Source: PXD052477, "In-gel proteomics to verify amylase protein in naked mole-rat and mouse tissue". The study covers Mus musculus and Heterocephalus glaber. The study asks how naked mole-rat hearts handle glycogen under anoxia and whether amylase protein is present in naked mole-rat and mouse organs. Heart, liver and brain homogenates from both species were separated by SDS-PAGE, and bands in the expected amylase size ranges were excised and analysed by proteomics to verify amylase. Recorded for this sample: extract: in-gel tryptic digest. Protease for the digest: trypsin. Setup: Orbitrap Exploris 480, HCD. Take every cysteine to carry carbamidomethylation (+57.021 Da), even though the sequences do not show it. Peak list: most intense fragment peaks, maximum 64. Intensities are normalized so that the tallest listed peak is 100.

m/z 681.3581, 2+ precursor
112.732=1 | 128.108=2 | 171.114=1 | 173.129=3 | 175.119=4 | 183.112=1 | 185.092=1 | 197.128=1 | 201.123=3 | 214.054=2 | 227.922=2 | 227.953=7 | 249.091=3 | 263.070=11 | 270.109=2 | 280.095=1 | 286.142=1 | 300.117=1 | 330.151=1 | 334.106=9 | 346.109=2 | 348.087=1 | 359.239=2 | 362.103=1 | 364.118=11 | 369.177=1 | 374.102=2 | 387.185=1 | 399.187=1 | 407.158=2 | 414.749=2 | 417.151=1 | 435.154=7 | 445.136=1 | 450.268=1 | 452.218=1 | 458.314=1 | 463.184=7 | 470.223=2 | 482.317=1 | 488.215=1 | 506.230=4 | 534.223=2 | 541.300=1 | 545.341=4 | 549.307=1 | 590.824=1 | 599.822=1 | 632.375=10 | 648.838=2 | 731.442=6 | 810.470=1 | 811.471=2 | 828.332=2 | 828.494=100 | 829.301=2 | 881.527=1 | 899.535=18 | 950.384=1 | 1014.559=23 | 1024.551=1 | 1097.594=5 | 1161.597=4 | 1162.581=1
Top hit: VTM[Oxidation]DAPVSSVALR
ID confidence: near certain
Also possible: n/a
Modifications: oxidation on M3; Explained intensity: 84%; Backbone bonds with an ion: 10 of 12; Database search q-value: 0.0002; From protein: Regucalcin (Rgn, A0AAX6QAM2); Neutral mass: 1360.702 Da
Fragment ions:
y1+	175.119
y3+	359.239
y4+	458.314
y5+	545.341
y6+	632.375
y7+	731.442
y8+	828.494
y8++	414.749
y9+	899.535
y9++	450.268
y10+	1014.559
y11+	1161.597
b2+	201.123
b4+	463.184
b5+	534.223
y8-NH3+	811.471
y9-H2O+	881.527
y11-CH4SO+	1097.594
b2-H2O+	183.112
b3-H2O+	330.151
b4-CH4SO+	399.187
b5-CH4SO+	470.223
a2+	173.129
a5+	506.230
int VA	171.114
int PV	197.128
int TM[Oxidation]	249.091
int M[Oxidation]D	263.070
int M[Oxidation]DA	334.106
int TM[Oxidation]D-H2O	346.109
int TM[Oxidation]D	364.118
int TM[Oxidation]DA	435.154
int PVSSVA	541.300